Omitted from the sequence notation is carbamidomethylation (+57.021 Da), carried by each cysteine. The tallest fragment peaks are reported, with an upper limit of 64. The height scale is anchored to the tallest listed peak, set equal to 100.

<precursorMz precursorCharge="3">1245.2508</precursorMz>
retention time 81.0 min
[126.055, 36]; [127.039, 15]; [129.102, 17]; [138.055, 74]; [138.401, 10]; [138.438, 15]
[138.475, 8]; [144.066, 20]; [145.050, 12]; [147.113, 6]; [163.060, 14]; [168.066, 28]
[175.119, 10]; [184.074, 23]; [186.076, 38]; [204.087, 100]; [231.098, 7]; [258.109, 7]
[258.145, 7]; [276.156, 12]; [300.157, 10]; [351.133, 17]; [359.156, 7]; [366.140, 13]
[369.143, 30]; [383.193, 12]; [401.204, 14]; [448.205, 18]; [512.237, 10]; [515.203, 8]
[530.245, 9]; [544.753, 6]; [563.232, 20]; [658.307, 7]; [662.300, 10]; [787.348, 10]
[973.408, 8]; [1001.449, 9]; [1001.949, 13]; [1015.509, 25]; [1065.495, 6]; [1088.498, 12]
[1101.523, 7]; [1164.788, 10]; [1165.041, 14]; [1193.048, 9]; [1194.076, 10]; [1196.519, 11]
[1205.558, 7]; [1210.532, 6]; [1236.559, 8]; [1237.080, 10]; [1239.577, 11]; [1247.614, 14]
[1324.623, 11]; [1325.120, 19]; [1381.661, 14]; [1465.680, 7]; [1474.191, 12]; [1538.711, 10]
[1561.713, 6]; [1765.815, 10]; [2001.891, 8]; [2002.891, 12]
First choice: ADITEQEGEITSTSAAKPEDVSNDTEPQKVN[+0.9840]GDEK
Estimated confidence: probable, 90%
Competing matches: n/a
Modified residues: deamidation on N31
Molecular formula: C152H245N41O68
Bond coverage: 16 of 34
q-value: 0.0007
Protein's organism: Bombyx mori
Peak identities:
[126.055, 36] "none"; [127.039, 15] "none"; [129.102, 17] "y1-H2O"; [138.055, 74] "none"; [138.401, 10] "none"; [138.438, 15] "none"
[138.475, 8] "none"; [144.066, 20] "none"; [145.050, 12] "none"; [147.113, 6] "y1"; [163.060, 14] "none"; [168.066, 28] "none"
[175.119, 10] "none"; [184.074, 23] "none"; [186.076, 38] "none"; [204.087, 100] "none"; [231.098, 7] "none"; [258.109, 7] "none"
[258.145, 7] "y2-H2O"; [276.156, 12] "y2"; [300.157, 10] "b3"; [351.133, 17] "none"; [359.156, 7] "int(TEQ)"; [366.140, 13] "none"
[369.143, 30] "none"; [383.193, 12] "b4-H2O"; [401.204, 14] "b4"; [448.205, 18] "y4"; [512.237, 10] "b5-H2O"; [515.203, 8] "none"
[530.245, 9] "b5"; [544.753, 6] "none"; [563.232, 20] "y5"; [658.307, 7] "b6"; [662.300, 10] "y6"; [787.348, 10] "b7"
[973.408, 8] "b9"; [1001.449, 9] "y18++"; [1001.949, 13] "y18++ isotope"; [1015.509, 25] "y9"; [1065.495, 6] "y19++"; [1088.498, 12] "none"
[1101.523, 7] "none"; [1164.788, 10] "none"; [1165.041, 14] "none"; [1193.048, 9] "none"; [1194.076, 10] "none"; [1196.519, 11] "none"
[1205.558, 7] "none"; [1210.532, 6] "none"; [1236.559, 8] "b24-NH3++"; [1237.080, 10] "none"; [1239.577, 11] "precursor-NH3+++"; [1247.614, 14] "none"
[1324.623, 11] "y25++"; [1325.120, 19] "y25++ isotope"; [1381.661, 14] "none"; [1465.680, 7] "y28-NH3++"; [1474.191, 12] "y28++"; [1538.711, 10] "y29++"
[1561.713, 6] "y14"; [1765.815, 10] "y33-NH3++"; [2001.891, 8] "y18"; [2002.891, 12] "y18 isotope"

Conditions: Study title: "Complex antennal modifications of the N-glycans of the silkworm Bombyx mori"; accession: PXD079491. The sample analysed here came from Bombyx mori. Recorded for this sample: extract: HILIC glycopeptide enrichment, trypsin in-solution digest. Protein digestion was performed with trypsin. Spectra were recorded on Q Exactive HF using HCD fragmentation.